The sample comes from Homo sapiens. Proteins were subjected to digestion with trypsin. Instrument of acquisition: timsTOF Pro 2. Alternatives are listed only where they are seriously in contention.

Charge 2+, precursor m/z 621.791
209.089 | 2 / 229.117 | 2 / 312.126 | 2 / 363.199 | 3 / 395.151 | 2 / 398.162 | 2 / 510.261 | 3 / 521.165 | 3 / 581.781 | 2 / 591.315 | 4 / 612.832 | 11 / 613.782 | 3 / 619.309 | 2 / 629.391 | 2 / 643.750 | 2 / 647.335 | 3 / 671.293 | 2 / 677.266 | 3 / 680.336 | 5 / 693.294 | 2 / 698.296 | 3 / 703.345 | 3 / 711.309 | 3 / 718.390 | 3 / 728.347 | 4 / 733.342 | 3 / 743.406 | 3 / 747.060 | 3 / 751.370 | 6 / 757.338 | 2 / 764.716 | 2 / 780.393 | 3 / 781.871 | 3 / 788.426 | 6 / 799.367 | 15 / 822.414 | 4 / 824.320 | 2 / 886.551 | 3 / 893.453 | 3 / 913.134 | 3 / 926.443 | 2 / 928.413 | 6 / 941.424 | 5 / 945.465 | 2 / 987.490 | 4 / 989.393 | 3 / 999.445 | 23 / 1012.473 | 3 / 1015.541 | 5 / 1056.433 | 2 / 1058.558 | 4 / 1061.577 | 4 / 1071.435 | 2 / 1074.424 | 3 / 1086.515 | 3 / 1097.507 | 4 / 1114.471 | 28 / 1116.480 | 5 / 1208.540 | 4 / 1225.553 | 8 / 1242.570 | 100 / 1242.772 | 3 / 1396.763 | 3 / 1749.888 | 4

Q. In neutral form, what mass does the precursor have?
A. Neutral mass = 2 × (m/z − 1.00728) = 1241.567 Da.

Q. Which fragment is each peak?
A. y3 +TSR 363.199; y4 +F 510.261; y5 +W[+31.9898] 728.347; y6 +A 799.367; y7 +E 928.413; y8 +A 999.445; y9 +D 1114.471; y5-NH3 711.309; prec 1242.570

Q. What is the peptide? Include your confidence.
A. KDAEAW[+31.9898]FTSR (prob. 90%)

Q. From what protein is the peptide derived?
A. Keratin, type I cytoskeletal 19 (KRT19, P08727), residues 265 to 274.

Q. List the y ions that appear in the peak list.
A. y3, y4, y5, y6, y7, y8 and y9.

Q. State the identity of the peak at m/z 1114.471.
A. You are looking at y9 at m/z 1114.471, which corresponds to the last 9 residues (DAEAWFTSR), charge 1+.